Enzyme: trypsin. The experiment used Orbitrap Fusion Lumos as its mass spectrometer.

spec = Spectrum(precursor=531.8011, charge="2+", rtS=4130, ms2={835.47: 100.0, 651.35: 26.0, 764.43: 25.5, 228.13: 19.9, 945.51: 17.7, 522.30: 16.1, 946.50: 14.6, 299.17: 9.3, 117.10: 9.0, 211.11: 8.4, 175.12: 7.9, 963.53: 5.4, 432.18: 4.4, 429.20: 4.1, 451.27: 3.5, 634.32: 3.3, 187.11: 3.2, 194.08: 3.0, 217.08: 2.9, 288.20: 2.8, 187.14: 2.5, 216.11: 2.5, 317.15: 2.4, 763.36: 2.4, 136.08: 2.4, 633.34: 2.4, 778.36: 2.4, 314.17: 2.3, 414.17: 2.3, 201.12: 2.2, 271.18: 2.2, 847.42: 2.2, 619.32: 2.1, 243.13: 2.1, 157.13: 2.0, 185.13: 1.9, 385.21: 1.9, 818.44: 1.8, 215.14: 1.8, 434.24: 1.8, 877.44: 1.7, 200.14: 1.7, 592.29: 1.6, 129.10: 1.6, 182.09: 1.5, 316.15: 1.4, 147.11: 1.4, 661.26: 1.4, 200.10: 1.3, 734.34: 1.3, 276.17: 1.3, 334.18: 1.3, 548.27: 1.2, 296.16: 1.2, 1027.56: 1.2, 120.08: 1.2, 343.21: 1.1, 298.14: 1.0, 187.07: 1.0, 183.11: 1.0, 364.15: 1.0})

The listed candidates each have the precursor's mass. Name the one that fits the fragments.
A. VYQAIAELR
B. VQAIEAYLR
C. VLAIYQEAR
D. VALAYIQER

Chosen: B (VQAIEAYLR).

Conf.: 0.99
Peak labels: y1 = 175.12, y2 = 288.20, y3 = 451.27, y4 = 522.30, y5 = 651.35, y6 = 764.43, y7 = 835.47, y8 = 963.53, b2 = 228.13, b3 = 299.17, y3-NH3 = 434.24, y5-H2O = 633.34, y5-NH3 = 634.32, y7-NH3 = 818.44, y8-H2O = 945.51, y8-NH3 = 946.50, b2-NH3 = 211.11, a2 = 200.14, a3 = 271.18, int AI-CO = 157.13, int AI = 185.13, int QA = 200.10, int IE-CO = 215.14, int IE = 243.13, int AIE-H2O = 296.16, int AIE = 314.17, int EAY = 364.15, int AIEA = 385.21, immonium Y = 136.08